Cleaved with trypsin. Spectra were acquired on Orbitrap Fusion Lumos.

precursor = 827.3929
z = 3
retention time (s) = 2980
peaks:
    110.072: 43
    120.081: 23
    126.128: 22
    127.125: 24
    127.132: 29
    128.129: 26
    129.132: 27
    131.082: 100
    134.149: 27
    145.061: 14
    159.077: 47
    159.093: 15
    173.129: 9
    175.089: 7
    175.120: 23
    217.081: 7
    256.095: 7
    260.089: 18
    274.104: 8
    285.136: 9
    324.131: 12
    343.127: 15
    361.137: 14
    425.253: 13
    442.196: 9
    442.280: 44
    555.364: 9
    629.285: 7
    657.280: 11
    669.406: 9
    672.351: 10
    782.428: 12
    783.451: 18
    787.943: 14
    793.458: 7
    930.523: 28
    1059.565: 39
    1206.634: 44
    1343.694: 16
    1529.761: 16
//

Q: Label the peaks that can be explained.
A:
110.072 → H immonium
120.081 → F immonium
131.082 → a2
145.061 → internal SG
159.077 → b2
159.093 → W immonium
175.120 → y1
217.081 → internal DT
256.095 → internal GDT-18
260.089 → internal SGD
274.104 → internal GDT
285.136 → internal HF
324.131 → internal GEH
361.137 → internal SGDT
425.253 → y4-17
442.280 → y4
555.364 → y5
669.406 → y6
672.351 → y11^2
783.451 → y7
930.523 → y8
1059.565 → y9
1206.634 → y10
1343.694 → y11
1529.761 → y13

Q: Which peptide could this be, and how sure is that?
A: {"SASGDTVFWGEHFEFNNLPAVR": "firm"}

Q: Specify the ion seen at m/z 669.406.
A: For m/z 669.406, the assignment is y6: the last 6 residues (NLPAVR), charge 1+.

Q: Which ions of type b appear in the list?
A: b2.

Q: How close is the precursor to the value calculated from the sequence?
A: Expected m/z 827.3925; deviation +0.5 ppm.